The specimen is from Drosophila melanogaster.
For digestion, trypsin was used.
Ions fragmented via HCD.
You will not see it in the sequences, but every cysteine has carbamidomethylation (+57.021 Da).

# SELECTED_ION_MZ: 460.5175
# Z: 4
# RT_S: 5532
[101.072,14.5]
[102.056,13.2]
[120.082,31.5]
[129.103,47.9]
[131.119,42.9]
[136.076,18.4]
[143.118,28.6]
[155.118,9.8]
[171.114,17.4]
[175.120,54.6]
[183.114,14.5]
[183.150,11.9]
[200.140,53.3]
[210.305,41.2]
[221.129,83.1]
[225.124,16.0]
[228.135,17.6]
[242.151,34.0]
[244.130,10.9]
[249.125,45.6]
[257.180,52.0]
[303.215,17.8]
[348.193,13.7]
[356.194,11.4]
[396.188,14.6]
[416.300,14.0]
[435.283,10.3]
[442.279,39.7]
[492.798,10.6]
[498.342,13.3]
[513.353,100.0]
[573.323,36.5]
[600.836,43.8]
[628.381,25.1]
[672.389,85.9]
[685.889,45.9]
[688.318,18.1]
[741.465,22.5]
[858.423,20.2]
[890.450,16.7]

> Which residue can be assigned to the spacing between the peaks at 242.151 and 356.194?
Taking the difference yields 114.043, in agreement with asparagine (N), residue mass 114.043.

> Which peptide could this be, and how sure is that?
1. LQNLGLSEDKLDPIKR	near certain

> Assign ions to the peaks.
513.353 y4 | 175.120 y1 | 200.140 y3-NH3(2+) | 257.180 y4(2+) | 685.889 y12(2+) | 600.836 y10(2+) | 242.151 b2 | 143.118 int. LG-CO | 628.381 y5 | 741.465 y6 | 303.215 y2 | 228.135 int. NL | 171.114 int. LG | 225.124 b2-NH3 | 101.072 Imm-Q | 416.300 y3 | 102.056 Imm-E | 356.194 b3 | 244.130 int. DK | 492.798 y8(2+) | 435.283 y7(2+)
Further peaks fit a co-eluting peptide: TFVMPAVR [z=2] - 249.125 b2 | 348.193 b3 | 442.279 y4 | 573.323 y5 | 672.389 y6